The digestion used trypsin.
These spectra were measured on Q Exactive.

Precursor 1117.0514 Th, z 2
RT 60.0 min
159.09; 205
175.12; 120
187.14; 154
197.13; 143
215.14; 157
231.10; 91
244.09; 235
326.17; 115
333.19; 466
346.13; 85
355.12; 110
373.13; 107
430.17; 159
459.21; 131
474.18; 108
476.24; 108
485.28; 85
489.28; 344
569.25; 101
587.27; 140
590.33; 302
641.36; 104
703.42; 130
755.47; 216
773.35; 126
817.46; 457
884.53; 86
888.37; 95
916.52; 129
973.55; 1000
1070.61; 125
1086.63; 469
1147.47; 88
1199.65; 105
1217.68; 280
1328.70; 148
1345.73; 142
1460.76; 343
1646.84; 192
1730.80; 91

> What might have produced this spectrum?
LTEDQWDQMIGVNLTGVWK
Confidence in the match: 99%
Other candidates: none

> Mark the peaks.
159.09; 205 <imm W>
175.12; 120 <?>
187.14; 154 <a2+>
197.13; 143 <b2-H2O+>
215.14; 157 <b2+>
231.10; 91 <internal-TE>
244.09; 235 <internal-DQ>
326.17; 115 <b3-H2O+>
333.19; 466 <y2+>
346.13; 85 <internal-TED>
355.12; 110 <internal-EDQ-H2O>
373.13; 107 <internal-EDQ>
430.17; 159 <internal-DQW>
459.21; 131 <b4+>
474.18; 108 <internal-TEDQ>
476.24; 108 <?>
485.28; 85 <?>
489.28; 344 <y4+>
569.25; 101 <b5-H2O+>
587.27; 140 <b5+>
590.33; 302 <y5+>
641.36; 104 <?>
703.42; 130 <y6+>
755.47; 216 <?>
773.35; 126 <b6+>
817.46; 457 <y7+>
884.53; 86 <?>
888.37; 95 <b7+>
916.52; 129 <y8+>
973.55; 1000 <y9+>
1070.61; 125 <?>
1086.63; 469 <y10+>
1147.47; 88 <b9+>
1199.65; 105 <?>
1217.68; 280 <y11+>
1328.70; 148 <y12-NH3+>
1345.73; 142 <y12+>
1460.76; 343 <y13+>
1646.84; 192 <y14+>
1730.80; 91 <?>

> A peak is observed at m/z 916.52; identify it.
The ion y8+ accounts for m/z 916.52: the last 8 residues (VNLTGVWK), charge 1+.